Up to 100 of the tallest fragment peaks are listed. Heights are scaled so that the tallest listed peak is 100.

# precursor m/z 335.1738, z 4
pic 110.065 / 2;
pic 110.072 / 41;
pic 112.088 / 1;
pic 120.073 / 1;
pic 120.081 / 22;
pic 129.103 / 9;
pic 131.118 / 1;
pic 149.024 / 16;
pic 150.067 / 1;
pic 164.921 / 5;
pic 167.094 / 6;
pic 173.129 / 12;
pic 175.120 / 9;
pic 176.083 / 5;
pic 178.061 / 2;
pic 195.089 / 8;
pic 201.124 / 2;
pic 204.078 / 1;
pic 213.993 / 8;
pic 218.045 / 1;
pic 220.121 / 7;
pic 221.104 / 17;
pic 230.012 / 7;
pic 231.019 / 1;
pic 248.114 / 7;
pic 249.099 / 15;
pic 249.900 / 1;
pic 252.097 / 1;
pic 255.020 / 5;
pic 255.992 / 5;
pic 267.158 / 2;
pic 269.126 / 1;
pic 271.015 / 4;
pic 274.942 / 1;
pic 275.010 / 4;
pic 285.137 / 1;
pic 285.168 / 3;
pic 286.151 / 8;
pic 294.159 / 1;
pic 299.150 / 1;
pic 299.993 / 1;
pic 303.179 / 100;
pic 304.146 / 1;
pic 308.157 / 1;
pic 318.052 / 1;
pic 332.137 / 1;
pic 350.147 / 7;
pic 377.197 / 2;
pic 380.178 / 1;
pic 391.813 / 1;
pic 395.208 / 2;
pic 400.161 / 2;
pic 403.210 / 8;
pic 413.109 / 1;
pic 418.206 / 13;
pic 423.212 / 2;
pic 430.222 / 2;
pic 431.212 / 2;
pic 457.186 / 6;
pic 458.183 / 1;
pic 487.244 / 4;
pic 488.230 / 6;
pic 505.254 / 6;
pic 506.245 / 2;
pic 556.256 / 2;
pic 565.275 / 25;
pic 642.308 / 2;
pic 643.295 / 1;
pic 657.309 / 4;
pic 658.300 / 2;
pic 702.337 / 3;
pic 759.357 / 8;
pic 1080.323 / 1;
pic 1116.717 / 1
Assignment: LQHTVGHFDQR, probability 99%
Molecular formula: C58H88N20O17 | Intensity explained: 59% | Cleavages seen: 6 of 10 | Residues whose order the peaks leave open: L1-V5
What each peak is: 175.12 (y1), 303.18 (y2), 418.21 (y3), 565.28 (y4), 702.34 (y5), 759.36 (y6), 380.18 (y6^2+), 285.17 (y2-H2O), 286.15 (y2-NH3), 167.09 (GH-CO internal), 173.13 (TV-CO internal), 195.09 (GH internal), 201.12 (TV internal), 285.14 (HF internal), 294.16 (VGH internal), 395.21 (HTVG internal), 400.16 (HFD internal), 457.19 (GHFD internal), 110.07 (H immonium), 112.09 (R-NH3 immonium), 120.08 (F immonium)

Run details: organism=Homo sapiens. Proteolysis: trypsin. The experiment used HCD for fragmentation.